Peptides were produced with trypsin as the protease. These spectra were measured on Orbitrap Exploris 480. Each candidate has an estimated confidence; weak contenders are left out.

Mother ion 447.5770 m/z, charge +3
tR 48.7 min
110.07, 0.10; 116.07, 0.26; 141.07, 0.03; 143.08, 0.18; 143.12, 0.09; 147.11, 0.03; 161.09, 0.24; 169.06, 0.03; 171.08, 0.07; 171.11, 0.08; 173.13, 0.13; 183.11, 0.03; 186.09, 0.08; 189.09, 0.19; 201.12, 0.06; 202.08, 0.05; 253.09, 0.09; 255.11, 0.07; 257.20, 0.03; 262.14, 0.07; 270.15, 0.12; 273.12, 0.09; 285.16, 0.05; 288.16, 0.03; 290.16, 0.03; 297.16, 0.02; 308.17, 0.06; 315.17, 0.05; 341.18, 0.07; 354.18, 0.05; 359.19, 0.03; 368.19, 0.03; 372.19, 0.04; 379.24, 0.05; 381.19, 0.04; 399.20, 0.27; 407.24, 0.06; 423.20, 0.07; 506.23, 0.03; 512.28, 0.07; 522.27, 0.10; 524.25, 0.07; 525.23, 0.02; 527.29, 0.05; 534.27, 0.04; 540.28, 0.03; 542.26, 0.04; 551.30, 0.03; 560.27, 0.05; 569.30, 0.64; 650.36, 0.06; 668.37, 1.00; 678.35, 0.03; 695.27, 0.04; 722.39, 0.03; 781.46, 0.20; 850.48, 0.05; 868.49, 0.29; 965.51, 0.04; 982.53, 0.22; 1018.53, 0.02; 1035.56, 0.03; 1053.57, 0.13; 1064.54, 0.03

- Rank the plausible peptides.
  #1 STVANSIVGLHDK - very high

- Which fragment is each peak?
  * 147.11 = y(1)
* 262.14 = y(2)
* 399.20 = y(3)
* 512.28 = y(4)
* 569.30 = y(5)
* 285.16 = y(5) 2+
* 668.37 = y(6)
* 781.46 = y(7)
* 868.49 = y(8)
* 982.53 = y(9)
* 1053.57 = y(10)
* 527.29 = y(10) 2+
* 189.09 = b(2)
* 288.16 = b(3)
* 359.19 = b(4)
* 560.27 = b(6)
* 381.19 = y(3)-H2O
* 551.30 = y(5)-H2O
* 650.36 = y(6)-H2O
* 850.48 = y(8)-H2O
* 965.51 = y(9)-NH3
* 1035.56 = y(10)-H2O
* 171.08 = b(2)-H2O
* 270.15 = b(3)-H2O
* 341.18 = b(4)-H2O
* 542.26 = b(6)-H2O
* 161.09 = a(2)
* 143.12 = internal VA-CO
* 171.11 = internal VA
* 173.13 = internal TV-CO
* 183.11 = internal TV-H2O
* 186.09 = internal AN
* 201.12 = internal TV
* 202.08 = internal NS
* 253.09 = internal HD
* 255.11 = internal ANS-H2O
* 273.12 = internal ANS
* 297.16 = internal NSI-H2O
* 308.17 = internal GLH
* 315.17 = internal NSI
* 372.19 = internal VANS
* 407.24 = internal VGLH
* 423.20 = internal GLHD
* 110.07 = imm. H

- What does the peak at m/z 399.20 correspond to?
  Identity of m/z 399.20: y(3) - the last 3 residues (HDK), charge 1+.

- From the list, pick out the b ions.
  b2, b3, b4 and b6.

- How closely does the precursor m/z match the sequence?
  Error -0.3 ppm vs. calculated m/z 447.5771.

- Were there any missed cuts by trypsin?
  It has none.